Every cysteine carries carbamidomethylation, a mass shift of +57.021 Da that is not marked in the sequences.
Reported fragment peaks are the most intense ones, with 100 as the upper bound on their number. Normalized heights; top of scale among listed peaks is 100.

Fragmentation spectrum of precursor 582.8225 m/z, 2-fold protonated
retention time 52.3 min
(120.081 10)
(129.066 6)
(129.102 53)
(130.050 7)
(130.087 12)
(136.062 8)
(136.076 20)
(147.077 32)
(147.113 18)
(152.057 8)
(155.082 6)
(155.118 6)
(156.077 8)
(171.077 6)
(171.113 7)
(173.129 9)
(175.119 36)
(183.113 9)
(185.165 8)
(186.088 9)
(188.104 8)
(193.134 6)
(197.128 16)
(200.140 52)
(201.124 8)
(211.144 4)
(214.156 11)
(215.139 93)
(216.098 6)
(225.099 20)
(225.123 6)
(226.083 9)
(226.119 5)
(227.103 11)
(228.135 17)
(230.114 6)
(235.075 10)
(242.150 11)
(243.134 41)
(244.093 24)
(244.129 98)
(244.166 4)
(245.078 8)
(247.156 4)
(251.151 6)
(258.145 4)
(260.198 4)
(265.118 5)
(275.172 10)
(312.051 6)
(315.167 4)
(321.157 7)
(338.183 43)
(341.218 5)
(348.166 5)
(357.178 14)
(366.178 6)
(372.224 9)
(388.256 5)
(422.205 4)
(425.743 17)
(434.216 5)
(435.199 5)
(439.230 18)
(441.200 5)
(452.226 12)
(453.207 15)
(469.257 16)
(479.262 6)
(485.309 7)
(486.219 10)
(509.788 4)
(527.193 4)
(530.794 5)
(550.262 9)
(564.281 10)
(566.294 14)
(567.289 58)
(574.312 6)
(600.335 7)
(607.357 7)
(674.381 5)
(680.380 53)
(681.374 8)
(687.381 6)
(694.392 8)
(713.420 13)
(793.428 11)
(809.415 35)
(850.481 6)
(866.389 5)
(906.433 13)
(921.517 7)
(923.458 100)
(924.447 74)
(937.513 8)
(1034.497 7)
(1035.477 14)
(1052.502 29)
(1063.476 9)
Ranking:
1. NISHLDLKPQ [0.99]
Molecular formula: C51H85N15O16
Theoretical neutral mass: 1163.6299 Da
Intensity explained: 28%
Bonds covered: 8 of 9
From protein: Serine/threonine-protein kinase ULK3 (ULK3, Q6PHR2)
Residues: 132-141
Taxon: Homo sapiens
Assigned peaks:
y1-H2O	129.07
y1-NH3	130.05
y1	147.08
a2	200.14
y2-H2O	226.12
y2-NH3	227.10
b2	228.14
y2	244.13
b3	315.17
internal-ISH	338.18
internal-HLD	366.18
y3	372.22
y7++	425.74
b4-H2O	434.22
b4-NH3	435.20
b4	452.23
internal-SHLD	453.21
y8++	469.26
internal-HLDL	479.26
y4	485.31
b9++	509.79
precursor-NH3++	574.31
y5	600.34
y6	713.42
b7	793.43
y7	850.48
b8	921.52
y8	937.51

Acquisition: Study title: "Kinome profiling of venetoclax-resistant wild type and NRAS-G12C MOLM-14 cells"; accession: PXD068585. Source organism: Homo sapiens. Experimental condition: strain: MOLM-14; material: cells; genotype: NRAS G12C; extract: multiplexed kinase inhibitor bead enrichment. The digesting enzyme was trypsin. Acquired on Q Exactive HF with HCD.